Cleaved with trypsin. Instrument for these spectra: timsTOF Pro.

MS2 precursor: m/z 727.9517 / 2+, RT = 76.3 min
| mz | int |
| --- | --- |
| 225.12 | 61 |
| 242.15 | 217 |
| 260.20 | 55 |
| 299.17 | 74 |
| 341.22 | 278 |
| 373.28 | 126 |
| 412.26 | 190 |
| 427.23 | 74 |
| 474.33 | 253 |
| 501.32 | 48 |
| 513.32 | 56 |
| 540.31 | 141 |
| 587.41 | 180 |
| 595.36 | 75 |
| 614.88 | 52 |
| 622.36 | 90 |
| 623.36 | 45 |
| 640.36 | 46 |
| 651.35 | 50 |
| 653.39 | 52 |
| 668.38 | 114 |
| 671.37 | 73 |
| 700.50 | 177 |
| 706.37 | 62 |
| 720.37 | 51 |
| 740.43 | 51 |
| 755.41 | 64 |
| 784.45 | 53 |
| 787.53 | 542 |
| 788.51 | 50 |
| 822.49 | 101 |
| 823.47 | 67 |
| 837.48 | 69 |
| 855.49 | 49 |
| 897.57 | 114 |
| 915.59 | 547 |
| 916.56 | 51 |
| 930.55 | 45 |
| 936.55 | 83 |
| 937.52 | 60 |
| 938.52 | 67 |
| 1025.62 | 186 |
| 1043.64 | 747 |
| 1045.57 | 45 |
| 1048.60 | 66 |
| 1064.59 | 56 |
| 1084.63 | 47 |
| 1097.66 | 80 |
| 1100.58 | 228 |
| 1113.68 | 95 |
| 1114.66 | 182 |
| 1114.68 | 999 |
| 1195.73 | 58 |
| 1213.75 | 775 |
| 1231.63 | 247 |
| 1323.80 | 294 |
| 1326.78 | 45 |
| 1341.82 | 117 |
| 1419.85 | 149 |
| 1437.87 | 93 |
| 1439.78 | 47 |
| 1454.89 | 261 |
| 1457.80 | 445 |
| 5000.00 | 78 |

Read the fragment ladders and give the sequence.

Charge 2+ and m/z 727.9517 put the neutral mass of the precursor at 1453.889 Da.

y series, C-terminal end first, starting from the mass of water plus a proton (19.018):
y2 260.20: +241.18 = a mass that would fit K + L/I
y3 373.28: +113.08 = L/I
y4 474.33: +101.05 = T
y5 587.41: +113.08 = L/I
y6 700.50: +113.09 = L/I
y7 787.53: +87.03 = S
y8 915.59: +128.06 = Q
y9 1043.64: +128.05 = Q
y10 1114.68: +71.04 = A
y11 1213.75: +99.07 = V
y12 1341.82: +128.07 = Q
What is left from the last y ion to MH+: 113.08 = L/I

Start at 1.007 (a proton) and follow the b series from the N-terminus:
b2 242.15: +241.14 = a mass that would fit L/I + Q
b3 341.22: +99.07 = V
b4 412.26: +71.04 = A
b5 540.31: +128.05 = Q
b6 668.38: +128.07 = Q
b7 755.41: +87.03 = S

That gives LQVAQQSLLTL<241.18>; these steps do not settle the rest. Leu and Ile weigh the same, so both are written L.

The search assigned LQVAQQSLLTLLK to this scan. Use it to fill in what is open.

241.18 = LK (calculated 241.179)
Calculated mass 1453.887 Da; observed 1453.889 Da.

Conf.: 0.99
Matched peaks: b2-NH3+ = 225.12, b2+ = 242.15, y2+ = 260.20, int QVA = 299.17, b3+ = 341.22, y3+ = 373.28, b4+ = 412.26, int QVAQ = 427.23, y4+ = 474.33, y9-H2O++ = 513.32, b5+ = 540.31, y5+ = 587.41, b6-NH3+ = 651.35, b6+ = 668.38, y6+ = 700.50, b7+ = 755.41, y7+ = 787.53, y8-H2O+ = 897.57, y8+ = 915.59, y9-H2O+ = 1025.62, y9+ = 1043.64, y10-NH3+ = 1097.66, y10+ = 1114.68, y11+ = 1213.75, y12-H2O+ = 1323.80, y12+ = 1341.82, parent+ = 1454.89